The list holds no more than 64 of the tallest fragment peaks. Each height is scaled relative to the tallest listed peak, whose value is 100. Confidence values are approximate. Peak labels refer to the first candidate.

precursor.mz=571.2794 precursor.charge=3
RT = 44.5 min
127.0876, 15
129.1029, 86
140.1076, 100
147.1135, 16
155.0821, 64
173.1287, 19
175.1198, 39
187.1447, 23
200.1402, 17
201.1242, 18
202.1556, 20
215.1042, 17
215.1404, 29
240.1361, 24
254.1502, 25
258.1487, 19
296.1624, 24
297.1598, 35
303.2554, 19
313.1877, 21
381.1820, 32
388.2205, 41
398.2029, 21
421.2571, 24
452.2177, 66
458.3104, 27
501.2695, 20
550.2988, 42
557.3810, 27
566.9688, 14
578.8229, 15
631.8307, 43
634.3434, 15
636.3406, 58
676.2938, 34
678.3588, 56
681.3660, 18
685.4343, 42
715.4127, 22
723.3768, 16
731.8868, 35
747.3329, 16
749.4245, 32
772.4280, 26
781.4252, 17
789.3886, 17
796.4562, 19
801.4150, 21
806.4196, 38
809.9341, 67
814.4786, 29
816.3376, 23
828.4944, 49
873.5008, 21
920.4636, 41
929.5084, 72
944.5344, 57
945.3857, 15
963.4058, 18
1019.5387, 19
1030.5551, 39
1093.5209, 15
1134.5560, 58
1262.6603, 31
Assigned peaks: y1 at 147.1135; y3 at 381.1820; y4 at 452.2177; y5 at 636.3406; y6 at 749.4245; b4 at 398.2029; b6 at 676.2938; b7 at 747.3329; b9 at 963.4058; y1-H2O at 129.1029; y4-CH4SO at 388.2205; b9-H2O at 945.3857
Assignment: TPAQYDASELK[Propionyl]ASM[Oxidation]K (90%)
Modifications: propionylation on K11 and oxidation on M14
Molecular formula: C73H118N18O27S
Calculated monoisotopic mass: 1710.8135 Da
Precursor error: +1.7 ppm
Explained intensity: 21%
Cleavages seen: 8 of 14

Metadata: The sample analysed here came from Homo sapiens. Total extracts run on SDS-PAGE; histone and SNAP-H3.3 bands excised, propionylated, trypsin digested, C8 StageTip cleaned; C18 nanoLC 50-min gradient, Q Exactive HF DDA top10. Sample details: strain: U2OS; material: cells (histone gel bands from total extract). Peptides were produced with trypsin as the protease. The spectra come from Q Exactive HF, and fragmentation was by HCD.